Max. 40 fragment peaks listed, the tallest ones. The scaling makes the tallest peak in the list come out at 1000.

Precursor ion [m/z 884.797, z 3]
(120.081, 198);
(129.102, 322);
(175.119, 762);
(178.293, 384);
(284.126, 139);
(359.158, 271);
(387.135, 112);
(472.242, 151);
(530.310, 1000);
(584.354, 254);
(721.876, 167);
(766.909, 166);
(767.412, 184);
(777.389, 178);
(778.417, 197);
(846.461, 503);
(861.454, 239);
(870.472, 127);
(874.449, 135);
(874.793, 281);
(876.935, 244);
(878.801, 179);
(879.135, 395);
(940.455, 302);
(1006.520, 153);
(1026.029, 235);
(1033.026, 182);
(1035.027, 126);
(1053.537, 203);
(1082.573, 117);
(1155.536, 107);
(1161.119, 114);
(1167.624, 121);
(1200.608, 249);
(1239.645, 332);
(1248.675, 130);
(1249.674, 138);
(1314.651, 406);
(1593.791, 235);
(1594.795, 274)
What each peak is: 175.119 y1+; 584.354 y5+; 530.310 y9++; 766.909 y14++; 846.461 y23+++; 359.158 b4+; 472.242 b5+; 1593.791 b15+; 1035.027 b19++; 1239.645 b23++; 1033.026 y18-NH3++; 1082.573 y19-NH3++; 1167.624 y21-NH3++; 284.126 b3-H2O+; 1026.029 b19-H2O++; 878.801 parent-H2O+++; 879.135 parent-NH3+++; 120.081 F immonium; 767.412 y14++ M+1; 1594.795 b15+ M+1
Match: DSVGLVSMFR[+28.0313]GMGLDTAFRPPSKR, 35%

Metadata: Organism of origin: Mus musculus. The sample: material: chromatoid body from testis; genotype: control (Smg6 floxed, Ngn3-Cre negative); extract: DDX4 immunoprecipitation (chromatoid body isolation). Digestion protease: trypsin. For these measurements the instrument was LTQ Orbitrap Elite and fragmentation was done by HCD.